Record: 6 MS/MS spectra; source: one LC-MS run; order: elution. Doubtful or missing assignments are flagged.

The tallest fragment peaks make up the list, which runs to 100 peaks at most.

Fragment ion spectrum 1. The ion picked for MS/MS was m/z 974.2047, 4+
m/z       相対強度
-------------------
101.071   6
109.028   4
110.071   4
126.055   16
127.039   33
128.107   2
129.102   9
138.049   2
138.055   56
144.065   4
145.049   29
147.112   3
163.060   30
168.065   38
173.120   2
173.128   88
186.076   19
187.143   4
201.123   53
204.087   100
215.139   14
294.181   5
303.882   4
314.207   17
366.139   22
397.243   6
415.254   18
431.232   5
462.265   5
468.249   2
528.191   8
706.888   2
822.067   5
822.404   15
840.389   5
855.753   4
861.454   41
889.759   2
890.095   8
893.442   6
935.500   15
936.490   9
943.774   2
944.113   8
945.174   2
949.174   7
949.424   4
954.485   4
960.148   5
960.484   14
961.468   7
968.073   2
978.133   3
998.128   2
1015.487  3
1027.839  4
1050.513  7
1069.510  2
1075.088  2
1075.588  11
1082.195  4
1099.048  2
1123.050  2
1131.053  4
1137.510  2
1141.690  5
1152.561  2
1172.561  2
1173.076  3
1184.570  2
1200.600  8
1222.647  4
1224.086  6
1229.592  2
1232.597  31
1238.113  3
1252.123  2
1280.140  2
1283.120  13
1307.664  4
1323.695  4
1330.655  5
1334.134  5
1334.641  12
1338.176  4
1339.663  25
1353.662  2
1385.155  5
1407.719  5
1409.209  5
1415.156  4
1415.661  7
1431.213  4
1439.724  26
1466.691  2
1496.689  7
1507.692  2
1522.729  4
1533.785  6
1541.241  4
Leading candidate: TVLTPATNHM[+15.9949]GN[+1216.4229]VTFTIPANREFK as its M+2 isotope (90%)
Ions assigned: 110.071 [Imm-H], 129.102 [y1-H2O], 138.055 [ox HexNAc fragment], 144.065 [ox HexNAc fragment], 147.112 [y1], 168.065 [ox HexNAc-2H2O], 173.128 [a2], 186.076 [ox HexNAc-H2O], 187.143 [internal LT-CO], 201.123 [b2], 204.087 [ox HexNAc], 215.139 [internal LT], 294.181 [y2], 314.207 [b3], 366.139 [ox HexHexNAc], 397.243 [b4-H2O], 415.254 [b4], 431.232 [y7++], 468.249 [b9++], 528.191 [ox Hex2HexNAc], 861.454 [y7], 935.500 [b9], 960.148 [Y1+++], 960.484 [Y1+++ isotope], 1027.839 [Y2+++], 1075.588 [y9], 1131.053 [y20++], 1173.076 [y21-NH3++], 1222.647 [y10], 1238.113 [y22++], 1323.695 [y11], 1334.641 [b13-H2O], 1338.176 [Y0++], 1439.724 [Y1++]

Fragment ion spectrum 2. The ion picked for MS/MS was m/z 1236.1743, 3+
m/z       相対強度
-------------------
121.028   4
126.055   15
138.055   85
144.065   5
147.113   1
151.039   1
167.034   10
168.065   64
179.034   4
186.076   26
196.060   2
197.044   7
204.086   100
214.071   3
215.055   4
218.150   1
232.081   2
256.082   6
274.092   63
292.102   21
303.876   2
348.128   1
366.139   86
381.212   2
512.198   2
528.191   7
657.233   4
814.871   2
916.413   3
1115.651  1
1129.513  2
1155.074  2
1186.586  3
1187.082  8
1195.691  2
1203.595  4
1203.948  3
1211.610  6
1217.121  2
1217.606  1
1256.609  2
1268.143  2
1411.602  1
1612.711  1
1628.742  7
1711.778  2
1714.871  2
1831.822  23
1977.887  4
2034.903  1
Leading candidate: VDLEDFENNTAYAK carrying about 2077 Da of N-glycan of unsettled composition, taking the precursor as the M+1 isotope peak (90%)
Ions assigned: 138.055 [ox HexNAc fragment], 144.065 [ox HexNAc fragment], 147.113 [y1], 168.065 [ox HexNAc-2H2O], 186.076 [ox HexNAc-H2O], 204.086 [ox HexNAc], 218.150 [y2], 366.139 [ox HexHexNAc], 381.212 [y3], 512.198 [ox HexHexNAcFuc], 528.191 [ox Hex2HexNAc], 814.871 [Y0++], 916.413 [Y1++], 1411.602 [b12], 1628.742 [Y0], 1831.822 [Y1], 1977.887 [Y1+Fuc], 2034.903 [Y2]

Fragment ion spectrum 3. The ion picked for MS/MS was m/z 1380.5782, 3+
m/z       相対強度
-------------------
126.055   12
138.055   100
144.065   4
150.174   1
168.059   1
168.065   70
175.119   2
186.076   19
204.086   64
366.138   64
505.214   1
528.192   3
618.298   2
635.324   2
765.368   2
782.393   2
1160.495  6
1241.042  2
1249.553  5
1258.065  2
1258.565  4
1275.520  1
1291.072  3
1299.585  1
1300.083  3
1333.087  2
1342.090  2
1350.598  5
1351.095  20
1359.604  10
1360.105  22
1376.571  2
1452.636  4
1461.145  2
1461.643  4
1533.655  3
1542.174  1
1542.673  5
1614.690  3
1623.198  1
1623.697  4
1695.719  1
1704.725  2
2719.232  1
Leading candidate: unknown

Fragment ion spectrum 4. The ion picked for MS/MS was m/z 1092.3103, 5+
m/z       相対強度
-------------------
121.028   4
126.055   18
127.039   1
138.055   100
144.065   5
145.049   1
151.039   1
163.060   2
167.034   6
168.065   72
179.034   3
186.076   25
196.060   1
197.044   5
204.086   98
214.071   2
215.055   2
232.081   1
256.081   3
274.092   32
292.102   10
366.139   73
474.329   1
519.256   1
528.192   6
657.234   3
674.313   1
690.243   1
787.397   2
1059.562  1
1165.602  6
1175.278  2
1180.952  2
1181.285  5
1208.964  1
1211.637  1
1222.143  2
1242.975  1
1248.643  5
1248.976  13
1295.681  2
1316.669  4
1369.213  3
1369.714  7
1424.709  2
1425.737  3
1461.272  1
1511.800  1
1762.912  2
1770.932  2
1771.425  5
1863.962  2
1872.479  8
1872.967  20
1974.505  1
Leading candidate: YLGNATAIFFLPDEGKLQHLENELTHDIITK with an N-glycan of about 1915 Da, composition not settled, taking the precursor as the M+2 isotope peak (90%)
Ions assigned: 138.055 [ox HexNAc fragment], 144.065 [ox HexNAc fragment], 168.065 [ox HexNAc-2H2O], 186.076 [ox HexNAc-H2O], 204.086 [ox HexNAc], 366.139 [ox HexHexNAc], 474.329 [y4], 519.256 [b5], 528.192 [ox Hex2HexNAc], 674.313 [b7-NH3], 787.397 [b8-NH3], 1059.562 [y18++], 1165.602 [y20++], 1180.952 [Y0+++], 1181.285 [Y0+++ isotope], 1211.637 [b11], 1222.143 [y21++], 1248.643 [Y1+++], 1248.976 [Y1+++ isotope], 1295.681 [y22++], 1369.213 [y23++], 1369.714 [y23++ isotope], 1461.272 [y25++], 1511.800 [y26++], 1770.932 [Y0++], 1771.425 [Y0++ isotope]

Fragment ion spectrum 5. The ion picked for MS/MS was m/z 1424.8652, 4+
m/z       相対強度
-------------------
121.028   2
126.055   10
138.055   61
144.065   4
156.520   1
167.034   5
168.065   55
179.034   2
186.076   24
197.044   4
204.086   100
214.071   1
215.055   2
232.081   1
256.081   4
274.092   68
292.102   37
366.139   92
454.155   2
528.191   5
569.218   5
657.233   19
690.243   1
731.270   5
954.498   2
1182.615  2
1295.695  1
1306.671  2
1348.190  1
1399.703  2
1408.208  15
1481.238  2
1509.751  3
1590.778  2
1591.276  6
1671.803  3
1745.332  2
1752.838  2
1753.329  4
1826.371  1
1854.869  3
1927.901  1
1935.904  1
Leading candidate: none found

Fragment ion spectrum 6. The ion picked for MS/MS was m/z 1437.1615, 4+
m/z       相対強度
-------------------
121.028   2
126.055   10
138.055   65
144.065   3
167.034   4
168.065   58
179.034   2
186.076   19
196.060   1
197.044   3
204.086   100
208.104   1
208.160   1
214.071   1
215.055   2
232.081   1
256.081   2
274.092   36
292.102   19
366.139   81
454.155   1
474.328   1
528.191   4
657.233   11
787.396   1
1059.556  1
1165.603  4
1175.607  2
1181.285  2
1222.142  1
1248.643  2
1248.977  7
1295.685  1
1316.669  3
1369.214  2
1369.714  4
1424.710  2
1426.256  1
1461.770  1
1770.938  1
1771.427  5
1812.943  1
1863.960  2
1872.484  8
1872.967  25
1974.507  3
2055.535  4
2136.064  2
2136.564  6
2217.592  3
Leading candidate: YLGN[+2204.7724]ATAIFFLPDEGKLQHLENELTHDIITK (90%)
Precursor error: +2.5 ppm
Ions assigned: 138.055 [ox HexNAc fragment], 144.065 [ox HexNAc fragment], 168.065 [ox HexNAc-2H2O], 186.076 [ox HexNAc-H2O], 204.086 [ox HexNAc], 274.092 [ox NeuAc-H2O], 292.102 [ox NeuAc], 366.139 [ox HexHexNAc], 474.328 [y4], 528.191 [ox Hex2HexNAc], 657.233 [ox HexHexNAcNeuAc], 787.396 [b8-NH3], 1059.556 [y18++], 1165.603 [y20++], 1222.142 [y21++], 1248.643 [Y1+++], 1248.977 [Y1+++ isotope], 1295.685 [y22++], 1369.214 [y23++], 1369.714 [y23++ isotope], 1770.938 [Y0++], 1771.427 [Y0++ isotope], 2136.064 [Y4++], 2136.564 [Y4++ isotope]

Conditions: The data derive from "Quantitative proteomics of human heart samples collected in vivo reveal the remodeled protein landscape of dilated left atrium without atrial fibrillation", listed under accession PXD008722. The sample is from Homo sapiens. Sample details: material: right atrium biopsy; clinical group: mitral valve regurgitation; fraction: 3. Digestion enzyme: trypsin. Fragmentation was carried out by HCD, with Q Exactive as the instrument.